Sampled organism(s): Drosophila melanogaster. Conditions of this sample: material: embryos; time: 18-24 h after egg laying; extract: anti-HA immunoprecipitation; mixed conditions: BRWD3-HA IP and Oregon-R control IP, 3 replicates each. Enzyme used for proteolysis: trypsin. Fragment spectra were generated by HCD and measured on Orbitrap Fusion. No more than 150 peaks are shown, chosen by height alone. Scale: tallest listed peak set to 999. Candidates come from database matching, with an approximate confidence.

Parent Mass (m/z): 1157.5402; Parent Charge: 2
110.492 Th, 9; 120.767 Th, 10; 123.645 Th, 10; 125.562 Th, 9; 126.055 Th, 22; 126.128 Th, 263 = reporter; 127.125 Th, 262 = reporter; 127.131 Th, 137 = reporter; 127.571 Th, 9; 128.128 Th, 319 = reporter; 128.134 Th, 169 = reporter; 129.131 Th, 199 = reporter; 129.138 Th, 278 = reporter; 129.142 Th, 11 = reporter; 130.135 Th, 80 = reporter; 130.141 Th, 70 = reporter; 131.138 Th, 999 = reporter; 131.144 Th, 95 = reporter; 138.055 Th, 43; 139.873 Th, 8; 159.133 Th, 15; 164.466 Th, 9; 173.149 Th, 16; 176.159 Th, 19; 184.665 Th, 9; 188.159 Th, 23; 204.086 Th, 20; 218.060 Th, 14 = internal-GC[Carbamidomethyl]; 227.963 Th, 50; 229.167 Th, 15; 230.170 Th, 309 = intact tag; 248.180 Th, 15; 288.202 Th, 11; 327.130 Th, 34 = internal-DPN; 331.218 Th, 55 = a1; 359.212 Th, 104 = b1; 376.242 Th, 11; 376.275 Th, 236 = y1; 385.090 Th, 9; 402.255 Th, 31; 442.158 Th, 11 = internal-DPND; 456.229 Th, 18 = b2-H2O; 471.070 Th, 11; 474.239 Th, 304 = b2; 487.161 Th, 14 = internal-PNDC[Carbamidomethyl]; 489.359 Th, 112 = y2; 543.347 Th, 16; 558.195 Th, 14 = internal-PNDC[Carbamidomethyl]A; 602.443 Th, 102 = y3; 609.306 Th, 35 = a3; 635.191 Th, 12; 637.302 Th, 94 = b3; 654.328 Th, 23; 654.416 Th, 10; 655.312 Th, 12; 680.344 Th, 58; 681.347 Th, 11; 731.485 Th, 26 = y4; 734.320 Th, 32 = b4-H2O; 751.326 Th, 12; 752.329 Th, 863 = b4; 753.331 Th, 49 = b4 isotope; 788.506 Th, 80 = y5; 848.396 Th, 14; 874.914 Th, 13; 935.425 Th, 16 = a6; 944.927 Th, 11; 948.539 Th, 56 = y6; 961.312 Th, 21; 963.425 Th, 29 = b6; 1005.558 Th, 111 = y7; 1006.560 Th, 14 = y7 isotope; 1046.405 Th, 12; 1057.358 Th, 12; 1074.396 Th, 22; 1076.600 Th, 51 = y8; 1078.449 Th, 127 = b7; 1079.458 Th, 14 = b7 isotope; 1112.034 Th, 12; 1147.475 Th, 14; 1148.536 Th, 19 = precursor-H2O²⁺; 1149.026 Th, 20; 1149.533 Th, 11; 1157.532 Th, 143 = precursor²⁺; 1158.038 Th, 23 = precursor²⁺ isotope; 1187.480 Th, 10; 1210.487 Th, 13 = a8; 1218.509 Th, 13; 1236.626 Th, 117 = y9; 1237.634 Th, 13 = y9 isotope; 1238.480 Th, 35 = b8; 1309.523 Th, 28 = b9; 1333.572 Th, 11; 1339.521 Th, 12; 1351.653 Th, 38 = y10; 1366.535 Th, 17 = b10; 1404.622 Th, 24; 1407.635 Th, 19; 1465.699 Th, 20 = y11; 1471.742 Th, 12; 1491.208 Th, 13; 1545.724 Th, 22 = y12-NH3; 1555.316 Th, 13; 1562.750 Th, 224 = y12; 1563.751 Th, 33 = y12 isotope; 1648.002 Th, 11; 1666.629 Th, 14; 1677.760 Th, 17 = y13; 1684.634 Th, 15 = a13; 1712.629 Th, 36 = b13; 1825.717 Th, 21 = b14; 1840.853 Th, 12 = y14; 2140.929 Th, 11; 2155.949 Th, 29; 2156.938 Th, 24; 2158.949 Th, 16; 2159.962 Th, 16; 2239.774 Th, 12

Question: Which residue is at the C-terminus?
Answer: K, lysine.

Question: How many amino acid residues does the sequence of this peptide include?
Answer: Length: 16 residues.

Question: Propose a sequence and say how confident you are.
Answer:
1) [TMT6plex]-EDYDPNDC[Carbamidomethyl]AGC[Carbamidomethyl]GELLK[TMT6plex]	secure

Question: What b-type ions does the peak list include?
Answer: b1, b2, b3, b4, b6, b7, b8, b9, b10, b13 and b14.

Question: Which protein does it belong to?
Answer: Uncoordinated 115a, isoform B (Unc-115a, E1JIH3), residues 204 to 219; number of other genes with the same peptide: 3.

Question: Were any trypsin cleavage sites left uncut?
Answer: It has none.